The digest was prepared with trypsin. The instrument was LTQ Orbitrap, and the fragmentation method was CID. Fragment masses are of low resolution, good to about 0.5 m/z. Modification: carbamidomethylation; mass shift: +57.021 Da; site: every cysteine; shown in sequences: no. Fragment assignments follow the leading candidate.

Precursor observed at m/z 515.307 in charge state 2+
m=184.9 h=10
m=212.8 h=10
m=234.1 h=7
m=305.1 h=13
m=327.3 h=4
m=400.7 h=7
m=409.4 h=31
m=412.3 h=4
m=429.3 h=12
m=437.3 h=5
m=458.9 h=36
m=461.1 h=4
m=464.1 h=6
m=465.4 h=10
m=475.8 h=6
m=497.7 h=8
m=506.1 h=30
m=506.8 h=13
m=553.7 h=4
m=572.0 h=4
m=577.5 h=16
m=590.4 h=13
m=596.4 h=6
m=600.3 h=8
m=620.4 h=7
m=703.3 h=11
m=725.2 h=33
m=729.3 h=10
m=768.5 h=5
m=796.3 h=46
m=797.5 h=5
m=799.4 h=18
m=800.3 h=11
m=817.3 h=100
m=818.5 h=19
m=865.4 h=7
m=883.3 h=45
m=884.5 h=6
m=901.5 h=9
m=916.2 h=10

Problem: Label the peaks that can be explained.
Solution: a2 = 184.9 | b2 = 212.8 | y2 = 234.1 | y3 = 305.1 | b3 = 327.3 | y7^2+ = 409.4 | a4 = 412.3 | y8^2+ = 458.9 | precursor-H2O^2+ = 506.1 | y5 = 590.4 | b5 = 596.4 | y6 = 703.3 | b6 = 725.2 | b7 = 796.3 | b7 isotope = 797.5 | y7-H2O = 799.4 | y7-H2O isotope = 800.3 | y7 = 817.3 | y7 isotope = 818.5 | b8-H2O = 865.4 | b8 = 883.3 | y8 = 916.2

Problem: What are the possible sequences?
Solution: IVNIREASK
Confidence in the match: very strong, 99%

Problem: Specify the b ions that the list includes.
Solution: b2, b3, b5, b6, b7 and b8.

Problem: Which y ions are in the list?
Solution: y2, y3, y5, y6, y7 and y8.

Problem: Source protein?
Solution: Pyruvate kinase (C8U37_10753, A0A2T5ILI6), residues 47 to 55.

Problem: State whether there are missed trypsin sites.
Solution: Yes, 1: after R5.